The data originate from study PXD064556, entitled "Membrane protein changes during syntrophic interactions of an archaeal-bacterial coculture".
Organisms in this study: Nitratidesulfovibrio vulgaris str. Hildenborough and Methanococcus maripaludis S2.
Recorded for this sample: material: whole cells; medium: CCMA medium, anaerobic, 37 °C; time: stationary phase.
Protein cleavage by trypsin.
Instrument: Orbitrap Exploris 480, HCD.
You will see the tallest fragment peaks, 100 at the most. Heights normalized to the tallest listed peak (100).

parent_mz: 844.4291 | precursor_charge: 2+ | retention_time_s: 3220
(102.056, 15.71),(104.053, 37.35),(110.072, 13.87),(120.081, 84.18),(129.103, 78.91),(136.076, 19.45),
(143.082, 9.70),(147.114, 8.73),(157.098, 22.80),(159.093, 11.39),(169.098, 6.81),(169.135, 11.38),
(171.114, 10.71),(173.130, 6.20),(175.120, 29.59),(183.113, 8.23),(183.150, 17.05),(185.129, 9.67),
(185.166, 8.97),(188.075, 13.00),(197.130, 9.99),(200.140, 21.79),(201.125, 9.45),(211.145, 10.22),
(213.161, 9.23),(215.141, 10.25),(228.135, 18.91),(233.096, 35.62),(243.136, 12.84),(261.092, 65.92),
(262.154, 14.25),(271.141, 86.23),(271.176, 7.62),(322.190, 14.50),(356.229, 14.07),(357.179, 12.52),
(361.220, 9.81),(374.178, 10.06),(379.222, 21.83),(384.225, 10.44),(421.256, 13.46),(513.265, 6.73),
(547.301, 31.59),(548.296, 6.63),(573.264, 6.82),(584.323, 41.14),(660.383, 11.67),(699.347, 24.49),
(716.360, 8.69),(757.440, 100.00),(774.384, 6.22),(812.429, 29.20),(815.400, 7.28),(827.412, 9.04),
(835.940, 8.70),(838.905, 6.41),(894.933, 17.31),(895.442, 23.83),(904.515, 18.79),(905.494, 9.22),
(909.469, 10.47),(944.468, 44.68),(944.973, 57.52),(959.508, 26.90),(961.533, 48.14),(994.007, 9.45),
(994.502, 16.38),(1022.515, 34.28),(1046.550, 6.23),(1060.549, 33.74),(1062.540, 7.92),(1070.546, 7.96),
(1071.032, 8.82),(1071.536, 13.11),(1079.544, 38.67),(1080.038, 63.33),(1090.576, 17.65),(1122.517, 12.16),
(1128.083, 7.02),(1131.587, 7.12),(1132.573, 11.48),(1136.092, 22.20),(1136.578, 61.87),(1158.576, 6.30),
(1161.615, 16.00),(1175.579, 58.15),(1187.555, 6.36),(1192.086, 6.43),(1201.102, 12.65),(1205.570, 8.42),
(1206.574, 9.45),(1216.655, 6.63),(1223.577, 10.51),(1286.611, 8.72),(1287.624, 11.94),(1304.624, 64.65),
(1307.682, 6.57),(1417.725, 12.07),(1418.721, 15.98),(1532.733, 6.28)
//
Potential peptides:
* GVNLEDTFLDYVFR (almost certain)
PTMs: none | Intensity explained: 36% | From protein: Putative proliferating-cell nucleolar antigen (MMP1126, Q6LY65) | Protein's organism: Methanococcus maripaludis | Residues the ladder does not order: G1-V2
Fragment matches: 102.056: imm. E, 120.081: imm. F, 129.103: a2, 136.076: imm. Y, 157.098: b2, 175.120: y1, 271.141: b3, 322.190: y2, 356.229: a4, 357.179: internal NLE, 384.225: b4, 421.256: y3, 513.265: b5, 584.323: y4, 699.347: y5, 812.429: y6, 959.508: y7, 1060.549: y8, 1175.579: y9, 1286.611: y10-H2O, 1287.624: y10-H2O M+1, 1304.624: y10, 1417.725: y11, 1418.721: y11 M+1